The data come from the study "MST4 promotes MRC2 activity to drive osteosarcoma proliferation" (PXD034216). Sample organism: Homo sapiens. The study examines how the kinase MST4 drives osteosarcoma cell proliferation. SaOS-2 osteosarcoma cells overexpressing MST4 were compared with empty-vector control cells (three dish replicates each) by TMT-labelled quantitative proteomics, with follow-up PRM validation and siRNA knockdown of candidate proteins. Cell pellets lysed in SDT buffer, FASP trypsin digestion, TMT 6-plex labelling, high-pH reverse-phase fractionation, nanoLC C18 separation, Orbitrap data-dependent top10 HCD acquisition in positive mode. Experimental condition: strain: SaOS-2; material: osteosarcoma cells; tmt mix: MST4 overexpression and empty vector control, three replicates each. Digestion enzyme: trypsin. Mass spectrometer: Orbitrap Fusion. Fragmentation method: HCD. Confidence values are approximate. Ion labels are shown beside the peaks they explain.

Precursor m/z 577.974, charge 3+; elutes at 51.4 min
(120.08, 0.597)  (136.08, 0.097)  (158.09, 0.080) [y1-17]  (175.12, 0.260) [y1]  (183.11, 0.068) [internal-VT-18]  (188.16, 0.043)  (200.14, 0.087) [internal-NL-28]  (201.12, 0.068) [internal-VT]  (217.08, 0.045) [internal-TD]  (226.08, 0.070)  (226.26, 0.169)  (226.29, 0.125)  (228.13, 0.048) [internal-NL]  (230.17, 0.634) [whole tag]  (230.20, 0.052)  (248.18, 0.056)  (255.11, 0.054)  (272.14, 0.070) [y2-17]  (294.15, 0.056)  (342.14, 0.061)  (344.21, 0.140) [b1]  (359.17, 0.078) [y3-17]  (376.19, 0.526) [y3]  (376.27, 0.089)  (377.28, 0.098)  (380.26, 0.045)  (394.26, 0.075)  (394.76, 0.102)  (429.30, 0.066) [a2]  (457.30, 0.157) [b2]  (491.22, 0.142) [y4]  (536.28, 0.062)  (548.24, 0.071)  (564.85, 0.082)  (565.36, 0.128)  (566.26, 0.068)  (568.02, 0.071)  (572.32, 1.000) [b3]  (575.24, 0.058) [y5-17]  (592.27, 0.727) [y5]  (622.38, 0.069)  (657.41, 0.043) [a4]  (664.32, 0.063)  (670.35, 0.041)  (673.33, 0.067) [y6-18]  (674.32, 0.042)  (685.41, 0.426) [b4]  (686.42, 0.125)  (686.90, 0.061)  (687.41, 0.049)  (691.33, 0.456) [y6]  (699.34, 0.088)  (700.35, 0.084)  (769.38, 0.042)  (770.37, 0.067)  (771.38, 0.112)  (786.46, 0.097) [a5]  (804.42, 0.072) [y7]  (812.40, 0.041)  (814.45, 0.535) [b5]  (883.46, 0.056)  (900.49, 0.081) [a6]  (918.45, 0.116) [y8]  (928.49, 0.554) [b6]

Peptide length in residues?
Length: 13 residues.

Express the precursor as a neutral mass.
The neutral mass is 1730.900 Da, from (m/z − 1.00728) × 3.

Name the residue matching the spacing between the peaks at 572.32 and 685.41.
The spacing of 113.09 matches leucine or isoleucine (L/I), whose residue mass is 113.08.

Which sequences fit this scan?
[TMT6plex]-NLDLENLVTDSNR (near certain)

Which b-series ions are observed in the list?
b1, b2, b3, b4, b5 and b6.

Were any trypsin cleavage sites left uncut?
Missed sites: 0.